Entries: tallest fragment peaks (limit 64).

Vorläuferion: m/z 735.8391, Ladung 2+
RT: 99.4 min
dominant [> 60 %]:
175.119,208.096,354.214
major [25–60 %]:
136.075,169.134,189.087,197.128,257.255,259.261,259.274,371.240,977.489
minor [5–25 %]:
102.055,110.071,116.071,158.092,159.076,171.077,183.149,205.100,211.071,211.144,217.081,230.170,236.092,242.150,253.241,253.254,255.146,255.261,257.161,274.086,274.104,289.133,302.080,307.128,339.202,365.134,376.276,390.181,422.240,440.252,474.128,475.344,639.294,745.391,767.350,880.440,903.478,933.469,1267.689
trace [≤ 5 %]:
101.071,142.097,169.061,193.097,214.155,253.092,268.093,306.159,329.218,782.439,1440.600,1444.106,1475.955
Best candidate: SEGGYPIQTMTMR - 99%
Molecular formula: C61H99N17O21S2
Error: -0.4 ppm
Matched intensity: 28%
Cleavages seen: 8 of 12
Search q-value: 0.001
Protein: Blast:Synaptogenesis protein syg-2 (MGAL_10B094531, A0A8B6EGX5)
Species: Mytilus galloprovincialis
Stretches of unproven order: S1-E2, G4-Y5, T9-T11
Fragment ions: 175.119 y1 | 977.489 y8 | 136.075 immonium Y | 189.087 a2 | 767.350 y6 | 158.092 y1-NH3 | 880.440 y7 | 274.104 b3 | 289.133 y2-NH3 | 217.081 b2 | 639.294 y5 | 339.202 int(PIQ) | 440.252 int(PIQT) | 390.181 y3-NH3 | 102.055 immonium E | 306.159 y2 | 101.071 immonium Q

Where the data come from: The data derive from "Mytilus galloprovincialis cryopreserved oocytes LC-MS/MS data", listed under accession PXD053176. In terms of species, the sample is from Mytilus galloprovincialis. Experimental condition: material: oocytes; multiplexed conditions: seawater control, DMSO 1.5 M, ethylene glycol 1.5 M, each cryoprotectant with flash freezing or monitored slow freezing; fraction: 1. Digestion of the proteins employed trypsin. Measurements were performed with LTQ Orbitrap Elite as the instrument.